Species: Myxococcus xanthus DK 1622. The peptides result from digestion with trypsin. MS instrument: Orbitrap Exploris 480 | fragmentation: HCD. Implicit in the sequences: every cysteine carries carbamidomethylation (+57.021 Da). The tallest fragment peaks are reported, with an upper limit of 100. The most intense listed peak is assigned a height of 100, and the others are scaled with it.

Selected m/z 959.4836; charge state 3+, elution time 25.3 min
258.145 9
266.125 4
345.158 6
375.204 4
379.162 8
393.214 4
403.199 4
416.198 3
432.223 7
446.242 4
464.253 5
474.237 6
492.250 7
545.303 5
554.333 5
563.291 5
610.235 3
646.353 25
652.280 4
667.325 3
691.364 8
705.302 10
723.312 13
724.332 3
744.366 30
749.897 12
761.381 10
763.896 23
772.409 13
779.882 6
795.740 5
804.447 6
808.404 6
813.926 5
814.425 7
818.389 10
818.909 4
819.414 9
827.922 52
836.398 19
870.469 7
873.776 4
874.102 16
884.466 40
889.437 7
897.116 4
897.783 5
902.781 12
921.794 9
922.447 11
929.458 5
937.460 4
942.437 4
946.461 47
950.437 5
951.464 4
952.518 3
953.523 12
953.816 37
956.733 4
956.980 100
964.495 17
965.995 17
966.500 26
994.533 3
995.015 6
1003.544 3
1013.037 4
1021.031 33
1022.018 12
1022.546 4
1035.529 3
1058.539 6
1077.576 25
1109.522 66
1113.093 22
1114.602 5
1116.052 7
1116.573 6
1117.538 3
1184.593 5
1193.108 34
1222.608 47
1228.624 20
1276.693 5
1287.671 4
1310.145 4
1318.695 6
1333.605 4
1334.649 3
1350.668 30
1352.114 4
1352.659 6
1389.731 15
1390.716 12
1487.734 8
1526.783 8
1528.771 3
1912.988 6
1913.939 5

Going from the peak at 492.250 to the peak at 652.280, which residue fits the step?
The residue matching the gap of 160.030 is cysteine (C) with carbamidomethylation, residue mass 160.031.

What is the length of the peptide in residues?
Length: 26 residues.

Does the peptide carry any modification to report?
No modification to report.

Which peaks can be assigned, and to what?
[(258.145, "b3"), (266.125, "internal-HQ"), (345.158, "internal-CAL"), (379.162, "internal-GSYA"), (403.199, "b4-18"), (416.198, "internal-ACAL"), (432.223, "y3"), (464.253, "a5"), (474.237, "b5-18"), (492.250, "b5"), (545.303, "y4"), (563.291, "internal-PGSLAH"), (646.353, "y5"), (652.280, "b6"), (667.325, "y11-17(2+)"), (705.302, "b7-18"), (723.312, "b7"), (744.366, "y12(2+)"), (761.381, "y6"), (763.896, "b15(2+)"), (779.882, "y13(2+)"), (808.404, "a8"), (818.389, "b8-18"), (818.909, "b16-18(2+)"), (819.414, "b16-17(2+)"), (827.922, "b16(2+)"), (836.398, "b8"), (873.776, "y23(3+)"), (884.466, "b17(2+)"), (889.437, "y7"), (902.781, "y24(3+)"), (921.794, "y25(3+)"), (946.461, "y8"), (953.816, "precursor-17(3+)"), (956.980, "y17(2+)"), (964.495, "b9"), (965.995, "b18(2+)"), (966.500, "b18(2+) M+1"), (1021.031, "y18(2+)"), (1058.539, "b20(2+)"), (1077.576, "y19(2+)"), (1109.522, "y9"), (1113.093, "y20(2+)"), (1116.052, "b21(2+)"), (1184.593, "y21-17(2+)"), (1193.108, "y21(2+)"), (1222.608, "y10"), (1228.624, "y22(2+)"), (1310.145, "y23(2+)"), (1318.695, "b13"), (1350.668, "y11"), (1389.731, "b14"), (1487.734, "y12"), (1526.783, "b15")]

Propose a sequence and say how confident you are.
LGSYACALKPGSLAHQLYGQDTIQER
Chance of being right: 99%
Next best: n/a